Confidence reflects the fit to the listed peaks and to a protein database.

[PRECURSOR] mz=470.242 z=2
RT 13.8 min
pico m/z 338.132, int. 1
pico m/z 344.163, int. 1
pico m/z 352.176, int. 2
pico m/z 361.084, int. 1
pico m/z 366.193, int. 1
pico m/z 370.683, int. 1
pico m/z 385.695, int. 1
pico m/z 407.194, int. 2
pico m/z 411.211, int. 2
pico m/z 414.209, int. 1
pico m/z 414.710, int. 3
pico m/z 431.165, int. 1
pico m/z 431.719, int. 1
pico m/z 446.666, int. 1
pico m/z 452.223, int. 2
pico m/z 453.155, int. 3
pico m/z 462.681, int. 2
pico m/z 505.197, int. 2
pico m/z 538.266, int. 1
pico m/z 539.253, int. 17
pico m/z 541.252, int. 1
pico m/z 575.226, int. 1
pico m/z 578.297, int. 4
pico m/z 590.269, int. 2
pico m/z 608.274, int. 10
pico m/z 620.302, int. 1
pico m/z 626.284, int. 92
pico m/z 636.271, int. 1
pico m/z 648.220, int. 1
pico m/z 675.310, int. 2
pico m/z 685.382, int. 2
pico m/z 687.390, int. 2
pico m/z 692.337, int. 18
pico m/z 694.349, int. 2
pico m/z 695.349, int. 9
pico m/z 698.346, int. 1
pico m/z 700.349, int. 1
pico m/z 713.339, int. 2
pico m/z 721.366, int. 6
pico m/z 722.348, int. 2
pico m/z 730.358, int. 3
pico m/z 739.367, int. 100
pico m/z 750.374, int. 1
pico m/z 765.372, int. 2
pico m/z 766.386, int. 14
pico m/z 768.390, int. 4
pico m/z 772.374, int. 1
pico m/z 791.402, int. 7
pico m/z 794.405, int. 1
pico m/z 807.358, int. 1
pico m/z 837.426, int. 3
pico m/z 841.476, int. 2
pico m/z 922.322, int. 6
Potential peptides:
1) SIISSYNR, 99%
Chemical formula: C40H66N12O14; Explained intensity: 64%; Bond coverage: 5 of 7; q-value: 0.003; Source protein: Aconitate hydratase, mitochondrial (PDIGIT_LOCUS11642, A0A9W4UKW9); Location: 467-474; Taxon: Periconia digitata
Interpreted peaks:
- 739.367: y6+
- 626.284: y5+
- 539.253: y4+
- 608.274: y5-H2O+
- 765.372: b7+
- 452.223: y3+
- 722.348: y6-NH3+
- 338.132: int. SSY

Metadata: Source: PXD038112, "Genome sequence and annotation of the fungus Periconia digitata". Sample organism: Periconia digitata. Sample details: strain: Y3 (CNCM I-4278); material: mycelium. The protein sample was treated with trypsin for digestion. Which instrument? timsTOF Pro.